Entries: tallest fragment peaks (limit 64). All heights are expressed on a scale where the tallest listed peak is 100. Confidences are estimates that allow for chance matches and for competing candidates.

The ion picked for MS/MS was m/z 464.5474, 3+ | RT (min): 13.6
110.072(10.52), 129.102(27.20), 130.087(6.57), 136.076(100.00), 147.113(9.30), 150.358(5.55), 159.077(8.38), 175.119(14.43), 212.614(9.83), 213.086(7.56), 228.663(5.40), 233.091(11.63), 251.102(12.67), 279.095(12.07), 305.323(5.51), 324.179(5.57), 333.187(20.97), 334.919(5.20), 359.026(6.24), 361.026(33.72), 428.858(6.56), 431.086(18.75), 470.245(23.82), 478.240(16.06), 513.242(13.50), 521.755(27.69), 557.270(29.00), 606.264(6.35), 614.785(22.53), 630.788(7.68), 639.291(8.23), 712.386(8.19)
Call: YDASNENKHGTR
Estimated confidence: 0.99
Other possibilities: -
Mods: none | Molecular formula: C56H86N20O22 | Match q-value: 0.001 | Neutral mass: 1390.620 Da | Stretches of unproven order: N5-E6, N7-K8, G10-T11
Peak identities:
110.072	immonium H
136.076	immonium Y
159.077	AS internal
175.119	y1
251.102	a2
279.095	b2
333.187	y3
470.245	y4
478.240	y8++
513.242	y9-NH3++
521.755	y9++
557.270	y10++
606.264	y11-NH3++
614.785	y11++
712.386	y6

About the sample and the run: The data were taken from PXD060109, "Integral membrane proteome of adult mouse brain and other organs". Organism of origin: Mus musculus. Conditions of this sample: genotype: wild type; material: intestine; extract: integral membrane fraction (carbonate-extracted); time: adult. Proteins were digested with trypsin.